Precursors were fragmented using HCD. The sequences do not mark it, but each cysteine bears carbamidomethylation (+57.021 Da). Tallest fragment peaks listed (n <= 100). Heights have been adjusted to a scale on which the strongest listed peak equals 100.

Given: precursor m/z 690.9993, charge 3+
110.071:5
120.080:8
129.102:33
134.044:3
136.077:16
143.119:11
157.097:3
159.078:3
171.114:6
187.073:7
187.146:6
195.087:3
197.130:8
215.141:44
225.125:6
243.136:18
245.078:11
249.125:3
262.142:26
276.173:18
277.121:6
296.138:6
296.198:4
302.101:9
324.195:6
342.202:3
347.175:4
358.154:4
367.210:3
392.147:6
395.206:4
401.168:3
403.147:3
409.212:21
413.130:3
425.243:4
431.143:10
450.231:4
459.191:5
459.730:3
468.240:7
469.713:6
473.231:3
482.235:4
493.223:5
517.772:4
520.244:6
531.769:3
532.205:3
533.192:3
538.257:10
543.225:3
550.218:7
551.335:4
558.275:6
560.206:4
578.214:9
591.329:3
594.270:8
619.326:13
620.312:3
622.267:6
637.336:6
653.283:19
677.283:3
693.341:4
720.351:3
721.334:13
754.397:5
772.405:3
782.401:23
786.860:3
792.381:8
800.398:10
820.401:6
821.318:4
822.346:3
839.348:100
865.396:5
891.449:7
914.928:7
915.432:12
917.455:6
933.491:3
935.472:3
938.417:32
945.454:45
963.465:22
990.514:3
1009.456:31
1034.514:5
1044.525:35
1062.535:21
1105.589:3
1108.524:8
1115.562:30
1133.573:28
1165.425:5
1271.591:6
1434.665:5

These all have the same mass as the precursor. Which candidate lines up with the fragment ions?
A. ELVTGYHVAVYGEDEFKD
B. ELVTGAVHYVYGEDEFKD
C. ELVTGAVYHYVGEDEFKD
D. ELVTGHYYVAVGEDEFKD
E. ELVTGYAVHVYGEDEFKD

D, ELVTGHYYVAVGEDEFKD.

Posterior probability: 99%
Ions assigned:
110.071	imm H
120.080	imm F
129.102	int. VG-CO
134.044	y1
136.077	imm Y
143.119	int. VA-CO
157.097	int. VG
159.078	int. TG
171.114	int. VA
187.073	int. GE
195.087	int. GH
215.141	a2
225.125	b2-H2O
243.136	b2
245.078	int. ED
249.125	int. EF-CO
262.142	y2
276.173	int. FK
277.121	int. EF
296.138	int. TGH
302.101	int. GED
324.195	b3-H2O
342.202	b3
358.154	int. GHY
392.147	int. DEF
395.206	int. VTGH
401.168	int. VGED
409.212	y3
425.243	b4-H2O
431.143	int. GEDE
469.713	y8²⁺
473.231	b8-H2O²⁺
482.235	b8²⁺
520.244	y4-H2O
531.769	b9²⁺
538.257	y4
619.326	b6-H2O
637.336	b6
653.283	y5
772.405	a7
800.398	b7
839.348	y7
865.396	y15²⁺
914.928	y16²⁺
915.432	y16²⁺+i
935.472	a8
938.417	y8
945.454	b8-H2O
963.465	b8
1009.456	y9
1044.525	b9-H2O
1062.535	b9
1108.524	y10
1115.562	b10-H2O
1133.573	b10
1271.591	y11
1434.665	y12